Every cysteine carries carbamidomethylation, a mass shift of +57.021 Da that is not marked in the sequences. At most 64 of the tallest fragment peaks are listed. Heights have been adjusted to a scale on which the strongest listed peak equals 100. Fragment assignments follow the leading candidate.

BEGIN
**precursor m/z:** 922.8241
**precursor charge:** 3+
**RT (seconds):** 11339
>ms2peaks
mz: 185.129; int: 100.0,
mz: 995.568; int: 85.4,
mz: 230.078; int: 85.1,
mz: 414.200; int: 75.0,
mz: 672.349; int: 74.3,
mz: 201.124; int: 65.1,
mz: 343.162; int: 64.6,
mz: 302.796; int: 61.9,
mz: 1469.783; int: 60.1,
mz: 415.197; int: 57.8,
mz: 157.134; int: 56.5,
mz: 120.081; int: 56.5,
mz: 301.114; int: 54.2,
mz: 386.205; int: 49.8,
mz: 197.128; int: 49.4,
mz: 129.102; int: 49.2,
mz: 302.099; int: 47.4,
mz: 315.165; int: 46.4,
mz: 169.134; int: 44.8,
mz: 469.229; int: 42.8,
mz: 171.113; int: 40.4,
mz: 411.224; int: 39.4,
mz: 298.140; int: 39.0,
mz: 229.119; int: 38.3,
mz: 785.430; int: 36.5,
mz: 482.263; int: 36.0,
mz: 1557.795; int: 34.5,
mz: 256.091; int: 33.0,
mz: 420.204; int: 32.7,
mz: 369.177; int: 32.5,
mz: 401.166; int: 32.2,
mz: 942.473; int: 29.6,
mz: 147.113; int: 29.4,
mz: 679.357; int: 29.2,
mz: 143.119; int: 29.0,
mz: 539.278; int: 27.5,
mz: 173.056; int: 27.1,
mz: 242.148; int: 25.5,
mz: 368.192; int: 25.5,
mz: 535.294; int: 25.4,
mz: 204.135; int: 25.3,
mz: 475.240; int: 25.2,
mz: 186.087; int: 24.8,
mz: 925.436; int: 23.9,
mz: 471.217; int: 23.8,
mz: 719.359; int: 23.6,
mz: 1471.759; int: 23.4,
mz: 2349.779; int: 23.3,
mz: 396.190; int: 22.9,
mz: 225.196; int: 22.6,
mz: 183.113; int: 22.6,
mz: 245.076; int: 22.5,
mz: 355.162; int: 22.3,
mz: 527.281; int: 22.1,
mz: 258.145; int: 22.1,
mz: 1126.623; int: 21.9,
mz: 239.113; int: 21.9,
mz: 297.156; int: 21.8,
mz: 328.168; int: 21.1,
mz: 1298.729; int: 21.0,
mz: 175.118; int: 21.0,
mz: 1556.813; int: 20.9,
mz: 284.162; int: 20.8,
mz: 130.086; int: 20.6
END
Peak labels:
147.113,y1
204.135,y2
535.294,y5
672.349,y6
785.430,y7
995.568,y9
1469.783,y13
1556.813,y14
230.078,b3
343.162,b4
414.200,b5
527.281,b6
129.102,y1-H2O
130.086,y1-NH3
328.168,y6-NH3 2+
396.190,b5-H2O
315.165,a4
386.205,a5
242.148,ALG internal
284.162,SPV internal
302.099,GDE internal
401.166,GDEV internal
475.240,PVMF internal
679.357,PILHSM internal
120.081,imm. F
Top hit: GGDIALGIGDEVLSPVMFPILHSMIGK, probability 0.90
Matched intensity: 44%; Bonds covered: 12 of 26; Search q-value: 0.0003; Species: Proteus mirabilis; Precursor neutral mass: 2765.450 Da; Residues whose order the peaks leave open: G1-D3, G7-L13, P15-F18, P19-I20, S23-I25

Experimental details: Species listed for the study: Candida albicans and Proteus mirabilis HI4320. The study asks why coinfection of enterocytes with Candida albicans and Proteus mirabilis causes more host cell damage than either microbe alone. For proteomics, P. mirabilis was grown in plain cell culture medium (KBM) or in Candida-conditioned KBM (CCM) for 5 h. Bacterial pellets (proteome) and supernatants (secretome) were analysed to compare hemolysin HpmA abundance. Sample details: strain: HI4320; medium: KBM cell culture medium; treatment: none (unconditioned medium); time: 5 h. Enzymatic digestion was performed using trypsin. For these measurements the instrument was Q Exactive HF.